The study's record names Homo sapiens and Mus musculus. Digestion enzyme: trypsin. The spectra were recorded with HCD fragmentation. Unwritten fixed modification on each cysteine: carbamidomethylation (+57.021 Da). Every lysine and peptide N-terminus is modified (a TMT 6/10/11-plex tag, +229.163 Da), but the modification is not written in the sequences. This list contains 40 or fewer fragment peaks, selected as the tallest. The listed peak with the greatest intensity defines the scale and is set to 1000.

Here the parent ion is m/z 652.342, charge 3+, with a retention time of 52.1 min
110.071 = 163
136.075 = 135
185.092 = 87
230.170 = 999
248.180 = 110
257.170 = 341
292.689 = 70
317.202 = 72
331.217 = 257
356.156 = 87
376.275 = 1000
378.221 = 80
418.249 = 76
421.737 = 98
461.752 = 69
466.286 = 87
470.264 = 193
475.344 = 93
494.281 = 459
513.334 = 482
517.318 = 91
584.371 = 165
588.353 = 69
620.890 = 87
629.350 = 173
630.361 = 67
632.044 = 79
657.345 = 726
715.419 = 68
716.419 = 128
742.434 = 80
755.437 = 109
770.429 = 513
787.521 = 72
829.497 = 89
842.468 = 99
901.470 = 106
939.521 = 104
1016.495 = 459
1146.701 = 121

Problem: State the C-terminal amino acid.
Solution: Residue: lysine (K).

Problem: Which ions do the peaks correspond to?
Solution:
376.275  y1 +K
513.334  y2 +H
257.170  y2^2+
584.371  y3 +A
292.689  y3^2+
755.437  y5 +GN
378.221  y5^2+
842.468  y6 +S
421.737  y6^2+
939.521  y7 +P
470.264  y7^2+
331.217  b1 +T
494.281  b2 +Y
657.345  b3 +Y
770.429  b4 +L
901.470  b5 +M
1016.495  b6 +D
461.752  y7-17^2+
466.286  a2
629.350  a3
742.434  a4
185.092  internal PS
356.156  internal PSGN
110.071  imm H
136.075  imm Y
230.170  tag ion

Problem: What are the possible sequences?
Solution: TYYLMDPSGNAHK
Match confidence: 0.99
Probably mixed in: STVAQLVK (2+, m/z 652.42): b2 418.249, y2 475.344, b3 517.318, b4 588.353, b5 716.419, y5 787.521, b6 829.497